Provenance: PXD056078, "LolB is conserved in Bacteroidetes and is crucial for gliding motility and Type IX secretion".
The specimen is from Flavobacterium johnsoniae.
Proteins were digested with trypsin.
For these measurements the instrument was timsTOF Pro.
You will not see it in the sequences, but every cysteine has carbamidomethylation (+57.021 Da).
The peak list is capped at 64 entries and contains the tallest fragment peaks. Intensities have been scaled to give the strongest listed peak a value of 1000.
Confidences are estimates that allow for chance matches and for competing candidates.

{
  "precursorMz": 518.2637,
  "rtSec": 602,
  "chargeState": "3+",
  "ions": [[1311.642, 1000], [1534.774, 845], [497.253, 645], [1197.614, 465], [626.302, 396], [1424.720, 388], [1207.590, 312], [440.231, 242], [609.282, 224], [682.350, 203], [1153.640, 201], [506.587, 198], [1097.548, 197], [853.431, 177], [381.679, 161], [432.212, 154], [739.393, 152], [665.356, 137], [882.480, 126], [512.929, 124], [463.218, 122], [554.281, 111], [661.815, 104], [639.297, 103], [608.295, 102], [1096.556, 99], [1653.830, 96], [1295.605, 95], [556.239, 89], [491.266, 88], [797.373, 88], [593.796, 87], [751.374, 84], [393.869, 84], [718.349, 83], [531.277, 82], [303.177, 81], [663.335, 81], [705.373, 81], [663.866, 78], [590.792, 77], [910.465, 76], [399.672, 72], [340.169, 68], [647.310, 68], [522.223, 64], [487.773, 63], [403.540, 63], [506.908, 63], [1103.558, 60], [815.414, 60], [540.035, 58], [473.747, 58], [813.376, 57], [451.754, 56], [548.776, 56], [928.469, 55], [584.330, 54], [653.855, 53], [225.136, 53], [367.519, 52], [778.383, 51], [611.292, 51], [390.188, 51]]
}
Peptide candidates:
* QINTDKNIEGHQR	99%
Modified residues: none; Elemental formula: C63H105N23O23; Monoisotopic mass: 1551.7754 Da; Cleavages seen: 11 of 12; Measured neutral mass: 1551.769 Da; Peptide ends: one end was not made by the enzyme
Assignments: 303.18: y2, 440.23: y3, 497.25: y4, 626.30: y5, 739.39: y6, 853.43: y7, 491.27: y8++, 1096.56: y9, 548.78: y9++, 1197.61: y10, 1311.64: y11, 1424.72: y12, 608.30: y5-H2O, 609.28: y5-NH3, 590.79: y10-NH3++, 647.31: y11-H2O++, 682.35: b6-H2O, 797.37: b7-NH3, 910.47: b8-NH3